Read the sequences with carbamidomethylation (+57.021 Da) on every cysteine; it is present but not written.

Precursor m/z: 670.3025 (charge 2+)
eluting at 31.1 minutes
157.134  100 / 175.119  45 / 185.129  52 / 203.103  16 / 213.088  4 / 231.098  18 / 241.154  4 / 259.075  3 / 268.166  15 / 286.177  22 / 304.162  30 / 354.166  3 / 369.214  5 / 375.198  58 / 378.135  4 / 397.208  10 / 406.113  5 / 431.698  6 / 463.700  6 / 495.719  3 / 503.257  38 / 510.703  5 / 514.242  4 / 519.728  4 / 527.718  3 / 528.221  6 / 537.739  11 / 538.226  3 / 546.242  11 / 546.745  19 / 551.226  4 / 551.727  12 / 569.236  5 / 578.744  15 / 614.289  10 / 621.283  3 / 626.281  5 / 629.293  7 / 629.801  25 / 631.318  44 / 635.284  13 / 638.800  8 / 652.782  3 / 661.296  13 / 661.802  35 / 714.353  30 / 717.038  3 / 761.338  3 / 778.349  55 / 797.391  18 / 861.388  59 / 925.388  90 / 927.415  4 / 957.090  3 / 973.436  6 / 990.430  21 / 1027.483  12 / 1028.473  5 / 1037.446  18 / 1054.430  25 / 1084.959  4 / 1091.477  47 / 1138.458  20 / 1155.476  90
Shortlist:
- ALTEM(+15.99)M(+15.99)QQAER (99%)
PTMs: oxidation on M5 and oxidation on M6
Molecular formula: C52H90N16O21S2
Precursor mass error: -0.3 ppm
Bonds covered: 9 of 10
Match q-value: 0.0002
Explained peaks: {"a2": 157.134, "y1": 175.119, "b2": 185.129, "internal TE-CO": 203.103, "internal TE-H2O": 213.088, "internal TE": 231.098, "b3-H2O": 268.166, "b3": 286.177, "y2": 304.162, "y3": 375.198, "internal TEM(+15.99)": 378.135, "b4-H2O": 397.208, "y8-CH4SO++": 495.719, "y4": 503.257, "y8++": 527.718, "y9-H2O++": 569.236, "y5-NH3": 614.289, "y5": 631.318, "precursor-H2O++": 661.296, "y6-CH4SO": 714.353, "y6": 778.349, "y7-CH4SO": 861.388, "y7": 925.388, "y8-CH4SO": 990.430, "y8": 1054.430, "y9-CH4SO": 1091.477, "y9-NH3": 1138.458, "y9": 1155.476}

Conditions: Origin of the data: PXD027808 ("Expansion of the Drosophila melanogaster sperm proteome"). The sample was obtained from Drosophila melanogaster. Sample details: strain: w1118; material: sperm from seminal vesicles; time: 7 days old; medium: cornmeal medium. Digestion protease: trypsin. The peptides were measured on Q Exactive.